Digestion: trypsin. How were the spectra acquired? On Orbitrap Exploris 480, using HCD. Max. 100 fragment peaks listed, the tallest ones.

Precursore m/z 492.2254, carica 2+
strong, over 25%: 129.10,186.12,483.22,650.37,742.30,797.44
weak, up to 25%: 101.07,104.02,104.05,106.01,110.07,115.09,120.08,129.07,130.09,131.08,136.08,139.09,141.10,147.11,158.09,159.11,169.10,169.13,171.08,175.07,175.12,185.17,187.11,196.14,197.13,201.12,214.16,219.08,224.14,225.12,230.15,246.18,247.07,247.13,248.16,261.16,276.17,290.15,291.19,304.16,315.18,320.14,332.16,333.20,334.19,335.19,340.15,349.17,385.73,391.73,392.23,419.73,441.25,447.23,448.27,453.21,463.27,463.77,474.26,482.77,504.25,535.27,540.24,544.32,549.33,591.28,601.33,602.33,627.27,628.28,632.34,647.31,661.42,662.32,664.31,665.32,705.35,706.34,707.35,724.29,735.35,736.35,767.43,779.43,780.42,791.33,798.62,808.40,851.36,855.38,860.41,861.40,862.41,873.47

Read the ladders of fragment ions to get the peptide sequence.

Precursor at m/z 492.2254 and 2+, hence neutral mass 982.436 Da.

y ladder, read from the C-terminal end, beginning with water plus a proton (19.018):
y1 175.12: +156.10 = R
y3 453.21: +278.09 = tentatively D + Y, or F + M, or M + M(+15.99), order unknown
y4 540.24: +87.03 = S
y5 627.27: +87.03 = S
y6 742.30: +115.03 = D
y7 855.38: +113.08 = L/I
Spacing between the final y ion and MH+: 128.06 = Q

From these steps alone: QLDSS(278.09 Da)R. I and L are not distinguished.

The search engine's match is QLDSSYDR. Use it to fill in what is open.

278.09 = YD (calculated 278.090)
Its calculated mass is 982.436 Da, and the precursor gives 982.436.

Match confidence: high
Ion assignments: 101.07: a1; 136.08: imm Y; 158.09: y1-NH3; 175.12: y1; 214.16: a2; 224.14: b2-H2O; 225.12: b2-NH3; 340.15: b3-NH3; 453.21: y3; 483.22: p-H2O++; 540.24: y4; 627.27: y5; 724.29: y6-H2O; 742.30: y6; 855.38: y7
Likely co-fragmented peptide: GKFTTLSTK/2 at m/z 491.78, with 147.11: y1; 186.12: b2; 248.16: y2; 335.19: y3; 448.27: y4; 549.33: y5; 650.37: y6; 797.44: y7